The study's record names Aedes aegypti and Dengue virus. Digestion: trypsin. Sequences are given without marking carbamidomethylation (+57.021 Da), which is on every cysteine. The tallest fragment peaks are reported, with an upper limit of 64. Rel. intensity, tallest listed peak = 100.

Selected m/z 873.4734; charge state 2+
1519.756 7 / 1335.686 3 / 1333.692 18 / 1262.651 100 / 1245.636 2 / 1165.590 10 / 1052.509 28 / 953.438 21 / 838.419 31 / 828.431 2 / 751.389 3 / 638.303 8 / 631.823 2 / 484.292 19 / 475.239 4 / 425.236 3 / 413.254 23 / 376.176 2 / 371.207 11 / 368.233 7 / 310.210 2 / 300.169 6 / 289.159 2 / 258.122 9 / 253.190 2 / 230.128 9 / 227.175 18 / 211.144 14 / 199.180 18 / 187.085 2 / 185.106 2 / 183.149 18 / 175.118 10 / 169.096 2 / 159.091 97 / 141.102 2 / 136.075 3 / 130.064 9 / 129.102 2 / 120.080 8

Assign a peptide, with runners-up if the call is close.
LLWAPIVDSLYWNR, high

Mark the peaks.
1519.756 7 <y12> / 1335.686 3 <?> / 1333.692 18 <y11> / 1262.651 100 <y10> / 1245.636 2 <y10-NH3> / 1165.590 10 <y9> / 1052.509 28 <y8> / 953.438 21 <y7> / 838.419 31 <y6> / 828.431 2 <?> / 751.389 3 <y5> / 638.303 8 <y4> / 631.823 2 <y10++> / 484.292 19 <b4> / 475.239 4 <y3> / 425.236 3 <internal-PIVD> / 413.254 23 <b3> / 376.176 2 <?> / 371.207 11 <internal-LWA> / 368.233 7 <?> / 310.210 2 <internal-PIV> / 300.169 6 <internal-LW> / 289.159 2 <y2> / 258.122 9 <internal-WA> / 253.190 2 <?> / 230.128 9 <internal-WA-CO> / 227.175 18 <b2> / 211.144 14 <internal-PI> / 199.180 18 <a2> / 187.085 2 <?> / 185.106 2 <?> / 183.149 18 <internal-PI-CO> / 175.118 10 <y1> / 169.096 2 <internal-AP> / 159.091 97 <imm W> / 141.102 2 <internal-AP-CO> / 136.075 3 <imm Y> / 130.064 9 <?> / 129.102 2 <?> / 120.080 8 <?>

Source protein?
AAEL002349-PA (AaeL_AAEL002349, Q17II8, Aedes aegypti), residues 91 to 104 (shared; other genes: 1).

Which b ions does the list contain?
b2, b3 and b4.

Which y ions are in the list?
y1, y2, y3, y4, y5, y6, y7, y8, y9, y10, y11 and y12.